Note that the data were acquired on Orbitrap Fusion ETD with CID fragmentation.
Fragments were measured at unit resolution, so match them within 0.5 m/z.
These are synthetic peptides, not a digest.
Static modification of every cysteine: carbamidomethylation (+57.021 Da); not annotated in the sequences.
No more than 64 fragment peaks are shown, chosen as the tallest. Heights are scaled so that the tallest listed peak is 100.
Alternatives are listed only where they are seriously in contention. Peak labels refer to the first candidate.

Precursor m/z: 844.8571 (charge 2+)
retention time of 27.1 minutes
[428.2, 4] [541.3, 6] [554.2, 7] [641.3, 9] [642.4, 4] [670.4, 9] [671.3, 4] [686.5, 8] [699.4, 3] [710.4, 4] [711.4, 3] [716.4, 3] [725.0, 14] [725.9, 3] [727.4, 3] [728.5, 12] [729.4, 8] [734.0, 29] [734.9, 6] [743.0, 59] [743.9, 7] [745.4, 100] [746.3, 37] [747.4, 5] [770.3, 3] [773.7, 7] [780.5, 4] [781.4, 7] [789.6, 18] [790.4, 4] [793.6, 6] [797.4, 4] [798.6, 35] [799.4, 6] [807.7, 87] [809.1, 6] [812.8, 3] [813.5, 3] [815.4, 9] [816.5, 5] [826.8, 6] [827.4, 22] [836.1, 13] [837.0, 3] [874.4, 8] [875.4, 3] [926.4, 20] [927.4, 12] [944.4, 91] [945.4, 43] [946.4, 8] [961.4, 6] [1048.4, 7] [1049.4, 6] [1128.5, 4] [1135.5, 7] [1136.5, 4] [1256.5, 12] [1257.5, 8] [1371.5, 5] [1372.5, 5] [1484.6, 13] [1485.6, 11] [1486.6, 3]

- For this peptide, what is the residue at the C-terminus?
  G, glycine.

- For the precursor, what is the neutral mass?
  First m/z − 1.00728, then × 2: 1687.700 Da.

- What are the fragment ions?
  745.4 [y7], 874.4 [y8], 961.4 [y9], 1048.4 [y10], 1135.5 [y11], 554.2 [b5], 641.3 [b6], 815.4 [b8], 944.4 [b9], 1128.5 [b11], 1256.5 [b12], 1371.5 [b13], 686.5 [b13(2+)], 1484.6 [b14], 743.0 [b14(2+)], 727.4 [y7-H2O], 710.4 [b7-H2O], 797.4 [b8-H2O], 926.4 [b9-H2O], 734.0 [b14-H2O(2+)], 728.5 [b7 or y7-NH3], 807.7 [b15(2+) or y15-H2O(2+)], 836.1 [precursor-H2O(2+)], 642.4 [b6 M+1], 746.3 [y7 M+1], 875.4 [y8 M+1], 927.4 [b9-H2O M+1], 945.4 [b9 M+1], 1049.4 [y10 M+1], 1136.5 [y11 M+1], 1257.5 [b12 M+1], 1372.5 [b13 M+1], 1485.6 [b14 M+1]

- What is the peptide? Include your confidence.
  GHMDLSSSEPSQDIEG
Match confidence: 99%

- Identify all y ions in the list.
  y7, y8, y9, y10 and y11.